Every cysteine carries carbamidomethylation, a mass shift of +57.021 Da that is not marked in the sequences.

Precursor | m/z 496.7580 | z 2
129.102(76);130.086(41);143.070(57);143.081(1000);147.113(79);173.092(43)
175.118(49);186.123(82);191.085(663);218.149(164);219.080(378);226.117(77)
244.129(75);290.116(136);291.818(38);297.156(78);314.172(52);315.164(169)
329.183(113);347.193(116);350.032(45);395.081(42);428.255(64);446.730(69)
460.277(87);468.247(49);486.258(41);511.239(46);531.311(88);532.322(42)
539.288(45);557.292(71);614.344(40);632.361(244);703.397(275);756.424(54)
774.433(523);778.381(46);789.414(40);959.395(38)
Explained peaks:
m/z 147.113: y(1)
m/z 218.149: y(2)
m/z 347.193: y(3)
m/z 460.277: y(4)
m/z 531.311: y(5)
m/z 632.361: y(6)
m/z 703.397: y(7)
m/z 774.433: y(8)
m/z 219.080: b(2)
m/z 290.116: b(3)
m/z 129.102: y(1)-H2O
m/z 130.086: y(1)-NH3
m/z 329.183: y(3)-H2O
m/z 614.344: y(6)-H2O
m/z 756.424: y(8)-H2O
m/z 191.085: a(2)
m/z 143.081: int AA
m/z 173.092: int AT
m/z 226.117: int AAT-H2O
m/z 244.129: int AAT
m/z 314.172: int AIE
m/z 315.164: int AATA
Interpretation: SMAATAIEAK (confidence 99%)
Modifications: none
Formula: C41H73N11O15S
Theoretical neutral mass: 991.5008 Da
Share of listed intensity explained: 83%
Bond coverage: 8 of 9
Stretches of unproven order: S1-M2

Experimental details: Enzyme used for proteolysis: trypsin. Fragmentation: HCD; instrument: Q Exactive HF.